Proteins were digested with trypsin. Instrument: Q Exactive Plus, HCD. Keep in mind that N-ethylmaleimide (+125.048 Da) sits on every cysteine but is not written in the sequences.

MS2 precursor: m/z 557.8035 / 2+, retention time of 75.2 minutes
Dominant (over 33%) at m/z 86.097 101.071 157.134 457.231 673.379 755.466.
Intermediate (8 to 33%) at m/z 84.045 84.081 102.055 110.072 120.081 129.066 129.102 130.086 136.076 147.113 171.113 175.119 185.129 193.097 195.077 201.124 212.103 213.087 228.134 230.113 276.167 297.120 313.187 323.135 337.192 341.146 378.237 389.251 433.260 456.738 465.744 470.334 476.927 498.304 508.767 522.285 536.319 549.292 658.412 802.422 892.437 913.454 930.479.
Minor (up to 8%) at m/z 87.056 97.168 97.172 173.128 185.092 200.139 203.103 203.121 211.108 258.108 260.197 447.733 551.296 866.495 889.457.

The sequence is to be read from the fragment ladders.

Converting the precursor at m/z 557.8035 (2+) to neutral mass gives 1113.592 Da.

y ions, from the C-terminus, starting at water plus a proton (19.018):
y1 175.119: +156.101 = R
y2 276.167: +101.048 = T
y3 389.251: +113.084 = L/I
y4 536.319: +147.068 = F
y5 673.379: +137.060 = H
y6 802.422: +129.043 = E
y7 930.479: +128.057 = Q
The whole peptide (MH+) lies 184.12 above the last y ion, matching a gap that may be A + L/I (this step gives no order)

b ladder, read from the N-terminal end, beginning with a proton (1.007):
b2 185.129: +184.122 = a gap that may be A + L/I (this step gives no order)
b3 313.187: +128.058 = Q

What the steps support is <gap 184.122>QEHFLTR; they leave the rest open. Mass does not tell L from I, so L stands for either.

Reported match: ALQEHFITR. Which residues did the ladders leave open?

AL weighs 184.121, for the gap of 184.122.
Whole peptide: calculated 1113.593 Da, measured 1113.592.

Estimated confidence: 99%
Peak identities: immonium E-H2O (84.05); immonium L/I (86.10); immonium Q (101.07); immonium E (102.06); immonium H (110.07); immonium F (120.08); a2 (157.13); y1 (175.12); b2 (185.13); int(QE-CO) (230.11); int(QE) (258.11); y2 (276.17); b3 (313.19); y5²⁺ (337.19); y3 (389.25); y7-H2O²⁺ (456.74); y7-NH3²⁺ (457.23); y7²⁺ (465.74); y8²⁺ (522.29); y4 (536.32); p-NH3²⁺ (549.29); y5 (673.38); y6 (802.42); y7-NH3 (913.45); y7 (930.48)